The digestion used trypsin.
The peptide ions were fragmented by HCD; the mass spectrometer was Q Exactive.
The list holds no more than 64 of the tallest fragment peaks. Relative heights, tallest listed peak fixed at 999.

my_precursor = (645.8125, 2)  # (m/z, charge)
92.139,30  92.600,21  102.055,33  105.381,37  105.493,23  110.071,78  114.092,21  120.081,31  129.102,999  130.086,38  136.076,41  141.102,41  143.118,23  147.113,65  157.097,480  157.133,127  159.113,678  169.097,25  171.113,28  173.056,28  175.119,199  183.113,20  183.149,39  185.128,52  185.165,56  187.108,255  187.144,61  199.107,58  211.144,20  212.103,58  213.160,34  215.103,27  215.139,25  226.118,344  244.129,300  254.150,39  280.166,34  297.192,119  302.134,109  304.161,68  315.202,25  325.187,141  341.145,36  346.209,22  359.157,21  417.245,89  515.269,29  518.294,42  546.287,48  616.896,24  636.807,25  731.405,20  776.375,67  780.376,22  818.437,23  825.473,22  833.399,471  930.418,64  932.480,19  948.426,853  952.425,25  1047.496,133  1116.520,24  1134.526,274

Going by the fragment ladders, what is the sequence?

The precursor sits at m/z 645.8125 with charge 2+, so the neutral mass is 1289.610 Da.

y ladder as read from the C-terminus, with water plus a proton (19.018) as the base:
y1 175.119: +156.101 = R
y2 304.161: +129.042 = E
y3 417.245: +113.084 = L/I
y4 546.287: +129.042 = E
y6 776.375: +230.088 = a gap (could be E + T, in either order)
y7 833.399: +57.024 = G
y8 948.426: +115.027 = D
y9 1047.496: +99.070 = V
y10 1134.526: +87.030 = S
From the final y ion to the full peptide (MH+): 156.09 = a gap (could be R, or G + V, in either order)

Reading from the N-terminal end, the b series starts at a proton (1.007):
b? 157.097: +156.090 = a gap (could be R, or G + V, in either order)
b? 244.129: +87.032 = S

Combined: [gap 156.090]SVDG[gap 230.088]ELER. These steps give only the mass of each gap. L = Leu or Ile.

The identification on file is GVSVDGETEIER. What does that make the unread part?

GV accounts for the 156.090 gap (calc. 156.090).
ET accounts for the 230.088 gap (calc. 230.090).
Whole peptide: calculated 1289.610 Da, measured 1289.610.

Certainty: 99%
Peaks accounted for:
| m/z | ion |
|---|---|
| 102.055 | immonium E |
| 129.102 | a2+ |
| 157.097 | b2+ |
| 159.113 | internal VS-CO |
| 169.097 | internal VS-H2O |
| 173.056 | internal DG |
| 175.119 | y1+ |
| 187.108 | internal VS |
| 215.103 | internal VD |
| 226.118 | b3-H2O+ |
| 244.129 | b3+ |
| 302.134 | internal SVD |
| 304.161 | y2+ |
| 325.187 | b4-H2O+ |
| 359.157 | internal SVDG |
| 417.245 | y3+ |
| 546.287 | y4+ |
| 636.807 | parent-H2O++ |
| 776.375 | y6+ |
| 833.399 | y7+ |
| 930.418 | y8-H2O+ |
| 948.426 | y8+ |
| 1047.496 | y9+ |
| 1134.526 | y10+ |